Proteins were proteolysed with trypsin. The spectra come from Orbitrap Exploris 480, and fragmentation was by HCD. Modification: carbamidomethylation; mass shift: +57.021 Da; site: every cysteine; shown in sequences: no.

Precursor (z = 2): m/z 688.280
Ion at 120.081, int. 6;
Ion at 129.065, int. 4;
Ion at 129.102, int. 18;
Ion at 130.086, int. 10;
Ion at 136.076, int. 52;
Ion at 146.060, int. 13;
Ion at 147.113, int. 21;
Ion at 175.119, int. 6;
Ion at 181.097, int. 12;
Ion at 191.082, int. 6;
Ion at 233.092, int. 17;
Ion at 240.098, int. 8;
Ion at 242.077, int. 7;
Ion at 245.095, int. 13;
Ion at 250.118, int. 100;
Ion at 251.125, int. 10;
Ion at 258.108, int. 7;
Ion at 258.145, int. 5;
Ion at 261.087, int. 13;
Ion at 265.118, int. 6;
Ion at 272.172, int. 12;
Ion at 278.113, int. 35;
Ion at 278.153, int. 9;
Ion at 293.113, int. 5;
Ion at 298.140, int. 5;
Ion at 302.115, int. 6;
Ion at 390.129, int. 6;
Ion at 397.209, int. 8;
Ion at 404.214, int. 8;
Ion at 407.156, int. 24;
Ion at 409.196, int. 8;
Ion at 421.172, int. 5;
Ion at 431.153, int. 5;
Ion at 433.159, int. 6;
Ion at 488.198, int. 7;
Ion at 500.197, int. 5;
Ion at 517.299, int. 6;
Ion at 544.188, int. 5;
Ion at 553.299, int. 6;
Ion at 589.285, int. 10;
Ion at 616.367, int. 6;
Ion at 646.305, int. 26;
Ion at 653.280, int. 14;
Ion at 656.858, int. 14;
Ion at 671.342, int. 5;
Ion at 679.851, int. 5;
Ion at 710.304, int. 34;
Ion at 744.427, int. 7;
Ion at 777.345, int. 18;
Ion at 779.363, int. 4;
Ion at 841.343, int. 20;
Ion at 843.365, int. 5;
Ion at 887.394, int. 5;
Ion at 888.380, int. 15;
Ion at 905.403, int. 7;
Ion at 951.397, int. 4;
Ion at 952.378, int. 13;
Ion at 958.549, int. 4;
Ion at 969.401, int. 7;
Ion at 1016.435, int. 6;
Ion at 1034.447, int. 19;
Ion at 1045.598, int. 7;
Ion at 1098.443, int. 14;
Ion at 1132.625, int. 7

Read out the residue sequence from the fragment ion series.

Precursor neutral mass is 1374.545 Da (m/z 688.280, charge state 2+).

y-ion series, C-terminus onward, starting at 19.018 (water plus a proton):
y1 147.113: +128.095 = K
y2 278.153: +131.040 = M
y3 409.196: +131.043 = M
y5 653.280: +244.084 = a mass that would fit D + E, or M(+15.99) + P
y6 710.304: +57.024 = G
y7 841.343: +131.039 = M
y8 969.401: +128.058 = Q
y9 1098.443: +129.042 = E
What remains between the final y ion and the whole peptide (MH+)? 277.11 = a mass that would fit N + Y

b series, N-terminal end first, starting from the mass of a proton (1.007):
b2 278.113: +277.106 = a mass that would fit N + Y
b3 407.156: +129.043 = E

Putting the steps together: <gap 277.106>EQMG<gap 244.084>MMK. This is not a full sequence.

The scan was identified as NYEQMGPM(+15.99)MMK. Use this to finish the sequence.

The gap of 277.106 is NY, calculated 277.106.
The gap of 244.084 is PM(+15.99), calculated 244.088.
Its calculated mass is 1374.544 Da, and the precursor gives 1374.545.

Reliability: 85%
Alternatives: NYEQMGPMM(+15.99)MK (prob. 10%)
What each peak is, assuming the first: y1 147.113 | y2 278.153 | y3 409.196 | y5 653.280 | y6 710.304 | y7 841.343 | y7²⁺ 421.172 | y8 969.401 | y9 1098.443 | b2 278.113 | b3 407.156 | y1-H2O 129.102 | y1-NH3 130.086 | y5-CH4SO 589.285 | y6-CH4SO 646.305 | y7-CH4SO 777.345 | y8-CH4SO 905.403 | y8-NH3 952.378 | y9-CH4SO 1034.447 | b2-NH3 261.087 | b3-NH3 390.129 | a2 250.118 | int(EQ-H2O) 240.098 | int(PM(+15.99)) 245.095 | int(EQ) 258.108 | int(YE-CO) 265.118 | int(YE) 293.113 | int(GPM(+15.99)) 302.115 | int(MGPM(+15.99)) 433.159 | immonium Y 136.076